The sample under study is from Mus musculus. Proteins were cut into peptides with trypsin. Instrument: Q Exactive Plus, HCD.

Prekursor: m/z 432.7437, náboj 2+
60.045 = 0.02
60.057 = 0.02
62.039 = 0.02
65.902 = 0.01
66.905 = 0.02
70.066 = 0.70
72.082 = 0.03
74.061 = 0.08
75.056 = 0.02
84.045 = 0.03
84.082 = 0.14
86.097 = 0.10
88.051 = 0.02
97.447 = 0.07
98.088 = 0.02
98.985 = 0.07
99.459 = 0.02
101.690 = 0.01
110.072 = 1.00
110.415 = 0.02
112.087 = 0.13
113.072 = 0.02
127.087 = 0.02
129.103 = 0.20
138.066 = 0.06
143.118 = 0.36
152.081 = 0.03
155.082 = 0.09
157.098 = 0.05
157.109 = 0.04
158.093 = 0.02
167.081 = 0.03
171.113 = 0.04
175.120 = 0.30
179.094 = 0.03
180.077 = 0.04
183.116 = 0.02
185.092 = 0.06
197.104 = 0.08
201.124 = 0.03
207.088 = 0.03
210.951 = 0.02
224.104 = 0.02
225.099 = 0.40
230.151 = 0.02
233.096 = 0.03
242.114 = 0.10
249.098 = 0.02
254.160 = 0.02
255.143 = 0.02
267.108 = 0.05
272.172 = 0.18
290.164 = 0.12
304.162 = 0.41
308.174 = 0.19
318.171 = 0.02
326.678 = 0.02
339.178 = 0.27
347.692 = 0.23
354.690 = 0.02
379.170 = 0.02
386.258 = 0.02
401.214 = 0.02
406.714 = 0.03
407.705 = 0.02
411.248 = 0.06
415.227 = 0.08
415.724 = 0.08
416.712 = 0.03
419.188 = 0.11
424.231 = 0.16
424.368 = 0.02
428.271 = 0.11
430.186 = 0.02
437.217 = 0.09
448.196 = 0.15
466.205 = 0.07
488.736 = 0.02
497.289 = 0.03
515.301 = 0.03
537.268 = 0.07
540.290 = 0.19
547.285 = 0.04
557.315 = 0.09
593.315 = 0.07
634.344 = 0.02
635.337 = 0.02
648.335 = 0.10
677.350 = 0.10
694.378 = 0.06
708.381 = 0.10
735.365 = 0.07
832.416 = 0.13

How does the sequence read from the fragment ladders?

Precursor: m/z 432.7437; charge: 2+; neutral mass: 863.473 Da.

With water plus a proton (19.018) as the starting point, the y ladder from the C-terminus reads:
y1 175.120: +156.102 = R
y2 272.172: +97.052 = P
y3 428.271: +156.099 = R
y4 557.315: +129.044 = E
y5 694.378: +137.063 = H
Beyond the last y ion, up to the whole peptide (MH+): 170.10 = a gap consistent with A + V, or G + L/I

Reading the b ions from the N-terminus, with a proton (1.007) as the start:
b2 171.113: +170.106 = a gap consistent with A + V, or G + L/I
b3 308.174: +137.061 = H
b4 437.217: +129.043 = E
b5 593.315: +156.098 = R
Gap from the last b ion to MH+ - H2O: 253.15 = a gap consistent with P + R

So far the sequence reads (170.106 Da)HERPR, with masses in place of the unread parts.

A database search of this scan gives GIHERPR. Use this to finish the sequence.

- GI: calculated 170.106, observed 170.106
Peptide mass: 863.473 Da (calculated).

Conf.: near certain
Fragment ions: 175.12 -> y1, 272.17 -> y2, 428.27 -> y3, 557.32 -> y4, 694.38 -> y5, 347.69 -> y5^2, 171.11 -> b2, 308.17 -> b3, 437.22 -> b4, 593.32 -> b5, 157.11 -> y1-18, 158.09 -> y1-17, 254.16 -> y2-18, 255.14 -> y2-17, 411.25 -> y3-17, 540.29 -> y4-17, 677.35 -> y5-17, 339.18 -> y5-17^2, 290.16 -> b3-18, 143.12 -> a2, 424.23 -> precursor-17^2, 249.10 -> int(HE-18), 267.11 -> int(HE), 70.07 -> Imm-P, 84.05 -> Imm-E-18, 86.10 -> Imm-L/I, 110.07 -> Imm-H, 112.09 -> Imm-R-17